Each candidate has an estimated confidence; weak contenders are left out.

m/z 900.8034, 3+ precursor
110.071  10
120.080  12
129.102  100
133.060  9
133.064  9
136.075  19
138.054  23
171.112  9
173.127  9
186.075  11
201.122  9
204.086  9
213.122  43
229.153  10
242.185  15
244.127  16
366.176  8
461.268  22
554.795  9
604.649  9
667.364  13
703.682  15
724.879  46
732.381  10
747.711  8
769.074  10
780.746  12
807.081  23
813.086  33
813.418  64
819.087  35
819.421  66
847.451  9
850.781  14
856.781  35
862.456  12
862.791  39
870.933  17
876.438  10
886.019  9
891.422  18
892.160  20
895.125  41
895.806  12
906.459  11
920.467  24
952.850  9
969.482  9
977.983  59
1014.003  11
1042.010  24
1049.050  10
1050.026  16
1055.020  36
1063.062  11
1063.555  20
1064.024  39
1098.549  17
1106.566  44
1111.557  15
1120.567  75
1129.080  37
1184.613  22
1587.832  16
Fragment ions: 133.06 is y_1 | 461.27 is y_4 | 862.46 is y_23^3 | 554.80 is b_10^2 | 667.36 is b_12^2 | 724.88 is b_13^2 | 870.93 is b_15^2 | 920.47 is b_16^2 | 977.98 is b_17^2 | 1064.02 is b_19^2 | 1120.57 is b_20^2 | 1184.61 is b_21^2 | 1055.02 is b_19-H2O^2 | 1111.56 is b_20-H2O^2 | 895.13 is parent-NH3^3 | 136.08 is immonium Y
ID: DQPRSAPSLRPKDYEVDATLKSLN, probability 90%
Share of listed intensity explained: 32%; Protein's organism: Homo sapiens; Order not shown by the fragments: Q2-R10, P11-K12, Y14-E15, A18-T19, S22-L23

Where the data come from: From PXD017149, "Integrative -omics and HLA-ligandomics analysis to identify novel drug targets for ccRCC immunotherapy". Species sampled: Homo sapiens. Recorded for this sample: material: tumor tissue; clinical group: clear cell renal cell carcinoma; extract: HLA class II peptides (Tü39 and L243 immunoprecipitation). Was there a digestion step? No, the peptides were measured without protease treatment. Instrument and fragmentation method: LTQ Orbitrap, HCD.